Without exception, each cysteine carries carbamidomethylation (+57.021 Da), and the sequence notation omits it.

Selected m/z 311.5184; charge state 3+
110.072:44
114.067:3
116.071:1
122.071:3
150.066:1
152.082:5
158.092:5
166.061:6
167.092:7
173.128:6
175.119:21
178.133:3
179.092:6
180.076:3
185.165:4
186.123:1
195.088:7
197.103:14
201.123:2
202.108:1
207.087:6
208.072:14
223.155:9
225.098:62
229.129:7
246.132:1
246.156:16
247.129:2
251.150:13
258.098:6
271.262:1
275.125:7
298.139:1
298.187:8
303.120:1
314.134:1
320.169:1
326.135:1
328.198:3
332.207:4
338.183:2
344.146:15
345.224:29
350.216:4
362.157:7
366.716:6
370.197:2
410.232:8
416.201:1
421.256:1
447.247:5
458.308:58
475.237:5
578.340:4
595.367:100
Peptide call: LSHHLVAR [99%]
Modifications: none
Elemental formula: C41H69N15O10
Monoisotopic mass: 931.5352 Da
Error: -1.9 ppm
Share of listed intensity explained: 85%
Cleavages seen: 7 of 7
Protein's organism: Homo sapiens
Observed mass: 931.533 Da
Stretches of unproven order: none
Fragment matches: 110.072 is Imm-H; 158.092 is y1-NH3+; 173.128 is a2+; 175.119 is y1+; 197.103 is internal SH-CO; 201.123 is b2+; 207.087 is internal SH-H2O; 223.155 is internal HL-CO; 225.098 is internal SH; 229.129 is y2-NH3+; 246.156 is y2+; 247.129 is internal HH-CO; 251.150 is internal HL; 275.125 is internal HH; 298.187 is y5++; 320.169 is b3-H2O+; 328.198 is y3-NH3+; 338.183 is b3+; 344.146 is internal SHH-H2O; 345.224 is y3+; 350.216 is internal HLV; 362.157 is internal SHH; 366.716 is y6++; 410.232 is y7++; 421.256 is internal HLVA; 447.247 is a4+; 458.308 is y4+; 475.237 is b4+; 578.340 is y5-NH3+; 595.367 is y5+

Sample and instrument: The origin of the sample is Homo sapiens. Frag. method: HCD.